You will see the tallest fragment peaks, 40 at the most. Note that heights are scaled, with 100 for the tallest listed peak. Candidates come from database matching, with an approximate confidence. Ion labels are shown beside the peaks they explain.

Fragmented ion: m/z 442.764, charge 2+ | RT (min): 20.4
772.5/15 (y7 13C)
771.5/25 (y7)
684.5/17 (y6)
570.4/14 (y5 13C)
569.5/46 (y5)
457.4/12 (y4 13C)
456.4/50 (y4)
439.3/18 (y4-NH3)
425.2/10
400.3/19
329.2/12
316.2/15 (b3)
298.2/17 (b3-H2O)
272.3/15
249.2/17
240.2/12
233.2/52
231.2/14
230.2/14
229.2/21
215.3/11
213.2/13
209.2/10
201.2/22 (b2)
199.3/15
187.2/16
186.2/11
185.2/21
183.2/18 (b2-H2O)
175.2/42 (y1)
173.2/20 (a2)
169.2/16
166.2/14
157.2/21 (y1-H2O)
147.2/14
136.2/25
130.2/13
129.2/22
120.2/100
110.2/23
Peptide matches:
  ISDIPAIR [firm]
PTMs: none
Formula: C39H69N11O12
Monoisotopic mass: 883.5127 Da
Share of listed intensity explained: 41%
Protein: ATP synthase subunit g (LOC726222, A0A7M7LTA8)
Position in protein: 39-46
Residues the ladder does not order: P5-I7

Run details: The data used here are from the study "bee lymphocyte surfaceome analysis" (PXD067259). In terms of species, the sample is from Apis mellifera. Recorded for this sample: material: hemocytes; extract: cell-surface tryptic shaving peptides. Cleaved with trypsin. Fragment spectra were generated by HCD and measured on Orbitrap Exploris 240. Fragments were measured at unit resolution, so match them within 0.5 m/z.